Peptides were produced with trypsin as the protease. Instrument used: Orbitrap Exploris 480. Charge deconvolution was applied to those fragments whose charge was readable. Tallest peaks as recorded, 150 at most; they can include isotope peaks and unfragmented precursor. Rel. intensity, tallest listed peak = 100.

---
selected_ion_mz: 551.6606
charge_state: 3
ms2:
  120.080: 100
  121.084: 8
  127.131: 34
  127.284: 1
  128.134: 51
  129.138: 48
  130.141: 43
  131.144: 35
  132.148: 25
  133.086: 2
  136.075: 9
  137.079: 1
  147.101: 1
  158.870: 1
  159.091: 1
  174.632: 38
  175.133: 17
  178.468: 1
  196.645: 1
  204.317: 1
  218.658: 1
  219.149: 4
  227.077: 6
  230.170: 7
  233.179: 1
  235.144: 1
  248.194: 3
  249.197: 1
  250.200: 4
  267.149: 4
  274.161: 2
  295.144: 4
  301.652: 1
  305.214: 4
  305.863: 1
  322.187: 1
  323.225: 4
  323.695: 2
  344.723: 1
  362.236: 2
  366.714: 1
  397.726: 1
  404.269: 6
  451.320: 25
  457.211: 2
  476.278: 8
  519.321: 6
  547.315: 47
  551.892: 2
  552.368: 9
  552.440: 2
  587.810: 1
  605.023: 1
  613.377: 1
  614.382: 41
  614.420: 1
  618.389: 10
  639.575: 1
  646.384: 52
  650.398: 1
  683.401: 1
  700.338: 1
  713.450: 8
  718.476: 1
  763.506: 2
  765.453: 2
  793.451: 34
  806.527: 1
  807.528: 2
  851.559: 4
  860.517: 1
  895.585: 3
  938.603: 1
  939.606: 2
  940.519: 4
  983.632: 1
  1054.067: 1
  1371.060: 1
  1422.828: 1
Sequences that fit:
  [+304.2071]-GNAVFFVYK[+304.2071]	confident, 99%
PTMs: a TMTpro tag on the N-terminus and a TMTpro tag on K9
Explained intensity: 80%
Observed mass: 1651.960 Da
Stretches of unproven order: none
What each peak is:
y(1) +K[+304.2071]: 451.320
y(2) +Y: 614.382
y(3) +V: 713.450
y(4) +F: 860.517
b(1) +[+304.2071]-G: 362.236
b(2) +N: 476.278
b(3) +A: 547.315
b(4) +V: 646.384
b(5) +F: 793.451
b(6) +F: 940.519
a(3): 519.321
a(4): 618.389
a(5): 765.453
int. FF-CO: 267.149
int. FF: 295.144
F immonium: 120.080
Y immonium: 136.075
cleaved tag: 305.214
tag reporter: 127.131
tag reporter: 128.134
tag reporter: 129.138
tag reporter: 130.141
tag reporter: 131.144
tag reporter: 132.148
F immonium isotope: 121.084
Y immonium isotope: 137.079